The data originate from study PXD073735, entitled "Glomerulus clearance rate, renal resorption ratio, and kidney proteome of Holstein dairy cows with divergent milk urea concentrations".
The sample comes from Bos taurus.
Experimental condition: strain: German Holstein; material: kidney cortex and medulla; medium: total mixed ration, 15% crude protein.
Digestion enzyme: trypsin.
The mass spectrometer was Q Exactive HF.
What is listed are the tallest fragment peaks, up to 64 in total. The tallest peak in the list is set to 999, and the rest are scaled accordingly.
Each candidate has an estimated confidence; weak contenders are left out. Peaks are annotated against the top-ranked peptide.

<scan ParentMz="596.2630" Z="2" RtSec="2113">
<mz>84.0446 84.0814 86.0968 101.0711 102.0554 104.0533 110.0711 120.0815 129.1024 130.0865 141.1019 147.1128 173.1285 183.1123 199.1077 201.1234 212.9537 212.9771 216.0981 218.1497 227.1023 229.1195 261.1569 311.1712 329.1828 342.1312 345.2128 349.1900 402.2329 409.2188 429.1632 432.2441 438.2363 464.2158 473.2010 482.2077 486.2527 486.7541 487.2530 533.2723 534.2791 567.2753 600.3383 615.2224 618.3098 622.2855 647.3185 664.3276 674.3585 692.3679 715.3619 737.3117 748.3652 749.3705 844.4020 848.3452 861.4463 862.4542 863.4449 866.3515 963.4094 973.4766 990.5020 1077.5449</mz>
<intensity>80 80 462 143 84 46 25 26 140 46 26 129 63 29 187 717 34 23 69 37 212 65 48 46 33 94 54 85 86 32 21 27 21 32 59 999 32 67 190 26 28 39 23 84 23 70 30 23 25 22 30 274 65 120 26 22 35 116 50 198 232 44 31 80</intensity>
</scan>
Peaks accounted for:
y1: 147.1128
y2: 218.1497
y3: 349.1900
y4: 464.2158
y6: 622.2855
y7: 737.3117
y8: 866.3515
y9: 963.4094
y9(2+): 482.2077
b2: 229.1195
y1-H2O: 129.1024
y1-NH3: 130.0865
y8-H2O: 848.3452
y9-H2O(2+): 473.2010
a2: 201.1234
internal PE-CO: 199.1077
internal PE: 227.1023
internal PED: 342.1312
internal PEDS: 429.1632
internal PEDSAD: 615.2224
immonium E-H2O: 84.0446
immonium K-NH3: 84.0814
immonium L/I: 86.0968
immonium E: 102.0554
immonium M: 104.0533
Assignment: DIPEDSADMAK
Conf.: 0.99
PTMs: none
Molecular formula: C48H78N12O21S
Theoretical neutral mass: 1190.5125 Da
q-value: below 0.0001
Precursor neutral mass: 1190.511 Da
Order not fixed by the main ion series: D1-I2, S6-A7
Likely interfering peptide: ISQLTNMGPTK (2+), giving b3 329.1828, y3 345.2128, y4 402.2329, y5 533.2723, y6 647.3185, y7 748.3652, y8 861.4463